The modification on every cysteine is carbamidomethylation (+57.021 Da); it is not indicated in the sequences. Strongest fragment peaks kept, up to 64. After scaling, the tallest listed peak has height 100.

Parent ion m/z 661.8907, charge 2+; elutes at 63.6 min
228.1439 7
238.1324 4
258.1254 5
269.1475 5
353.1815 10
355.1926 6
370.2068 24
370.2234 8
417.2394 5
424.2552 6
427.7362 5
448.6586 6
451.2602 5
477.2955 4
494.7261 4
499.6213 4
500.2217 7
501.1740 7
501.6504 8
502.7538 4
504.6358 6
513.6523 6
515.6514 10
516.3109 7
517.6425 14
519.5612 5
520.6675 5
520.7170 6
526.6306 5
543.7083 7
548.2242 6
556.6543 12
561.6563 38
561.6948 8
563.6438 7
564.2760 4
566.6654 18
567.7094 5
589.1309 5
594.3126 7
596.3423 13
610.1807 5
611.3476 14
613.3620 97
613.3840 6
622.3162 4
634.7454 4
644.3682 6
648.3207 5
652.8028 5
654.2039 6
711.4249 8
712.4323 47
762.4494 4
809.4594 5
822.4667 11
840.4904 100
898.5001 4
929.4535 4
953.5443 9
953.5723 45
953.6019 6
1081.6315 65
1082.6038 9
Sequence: LQQIQVPVLER
ID confidence: confident
Close rivals: none in contention
Mods: none
Molecular formula: C59H103N17O17
Calculated mass: 1321.7718 Da
Precursor mass error: -3.7 ppm
Explained intensity: 54%
From protein: Granzyme M (OVCH1, F1N5F0)
Position in protein: 491-501
Taxon: Bos taurus
Neutral mass: 1321.767 Da
Residues whose order the peaks leave open: L1-Q2, L9-R11
Assignments:
228.1439 7 unassigned
238.1324 4 unassigned
258.1254 5 unassigned
269.1475 5 unassigned
353.1815 10 b3-NH3
355.1926 6 unassigned
370.2068 24 b3
370.2234 8 unassigned
417.2394 5 y3
424.2552 6 int(QVPV)
427.7362 5 unassigned
448.6586 6 unassigned
451.2602 5 unassigned
477.2955 4 unassigned
494.7261 4 unassigned
499.6213 4 unassigned
500.2217 7 unassigned
501.1740 7 unassigned
501.6504 8 unassigned
502.7538 4 unassigned
504.6358 6 unassigned
513.6523 6 unassigned
515.6514 10 unassigned
516.3109 7 y4
517.6425 14 unassigned
519.5612 5 unassigned
520.6675 5 unassigned
520.7170 6 unassigned
526.6306 5 unassigned
543.7083 7 unassigned
548.2242 6 unassigned
556.6543 12 unassigned
561.6563 38 unassigned
561.6948 8 unassigned
563.6438 7 unassigned
564.2760 4 unassigned
566.6654 18 unassigned
567.7094 5 unassigned
589.1309 5 unassigned
594.3126 7 unassigned
596.3423 13 y5-NH3
610.1807 5 unassigned
611.3476 14 b5
613.3620 97 y5
613.3840 6 unassigned
622.3162 4 unassigned
634.7454 4 unassigned
644.3682 6 unassigned
648.3207 5 unassigned
652.8028 5 unassigned
654.2039 6 unassigned
711.4249 8 unassigned
712.4323 47 y6
762.4494 4 unassigned
809.4594 5 unassigned
822.4667 11 unassigned
840.4904 100 y7
898.5001 4 unassigned
929.4535 4 unassigned
953.5443 9 unassigned
953.5723 45 y8
953.6019 6 unassigned
1081.6315 65 y9
1082.6038 9 unassigned

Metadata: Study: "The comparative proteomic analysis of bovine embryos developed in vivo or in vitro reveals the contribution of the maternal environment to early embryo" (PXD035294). Source species: Bos taurus. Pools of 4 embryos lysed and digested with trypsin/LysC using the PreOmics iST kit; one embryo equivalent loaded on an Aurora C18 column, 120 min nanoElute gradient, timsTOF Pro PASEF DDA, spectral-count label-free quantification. The digest was prepared with trypsin. The peptides were measured on timsTOF.